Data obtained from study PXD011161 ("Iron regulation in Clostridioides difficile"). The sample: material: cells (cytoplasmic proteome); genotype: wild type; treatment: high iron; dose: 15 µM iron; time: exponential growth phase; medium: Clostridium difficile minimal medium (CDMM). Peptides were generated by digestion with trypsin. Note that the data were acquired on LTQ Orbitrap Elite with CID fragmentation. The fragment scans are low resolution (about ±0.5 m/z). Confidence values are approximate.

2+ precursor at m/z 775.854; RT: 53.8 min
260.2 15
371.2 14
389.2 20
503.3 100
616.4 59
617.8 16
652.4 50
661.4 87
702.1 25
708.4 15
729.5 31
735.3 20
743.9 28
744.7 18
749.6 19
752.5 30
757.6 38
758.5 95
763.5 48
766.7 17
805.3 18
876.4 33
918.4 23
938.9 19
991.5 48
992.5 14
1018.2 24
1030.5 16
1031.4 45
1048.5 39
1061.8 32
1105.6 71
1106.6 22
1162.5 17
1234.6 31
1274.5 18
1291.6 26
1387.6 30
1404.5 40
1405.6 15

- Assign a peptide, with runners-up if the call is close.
  DNSENDM[+15.9949]LLNEIK
Certainty: confident

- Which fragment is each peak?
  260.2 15 y2
371.2 14 y3-H2O
389.2 20 y3
503.3 100 y4
616.4 59 y5
617.8 16 y10^2+
652.4 50 n/a
661.4 87 y11^2+
702.1 25 n/a
708.4 15 n/a
729.5 31 y6
735.3 20 n/a
743.9 28 n/a
744.7 18 n/a
749.6 19 n/a
752.5 30 n/a
757.6 38 n/a
758.5 95 n/a
763.5 48 n/a
766.7 17 prec-H2O^2+
805.3 18 b7-NH3
876.4 33 y7
918.4 23 b8-NH3
938.9 19 n/a
991.5 48 y8
992.5 14 y8 M+1
1018.2 24 n/a
1030.5 16 b9-H2O
1031.4 45 b9-NH3
1048.5 39 b9
1061.8 32 n/a
1105.6 71 y9
1106.6 22 y9 M+1
1162.5 17 b10
1234.6 31 y10
1274.5 18 b11-NH3
1291.6 26 b11
1387.6 30 b12-NH3
1404.5 40 b12
1405.6 15 b12 M+1

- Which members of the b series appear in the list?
  b9, b10, b11 and b12.

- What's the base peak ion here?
  The peak at m/z 503.3 is the ion y4, which here means the last 4 residues (NEIK), charge 1+.

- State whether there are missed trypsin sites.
  There are none.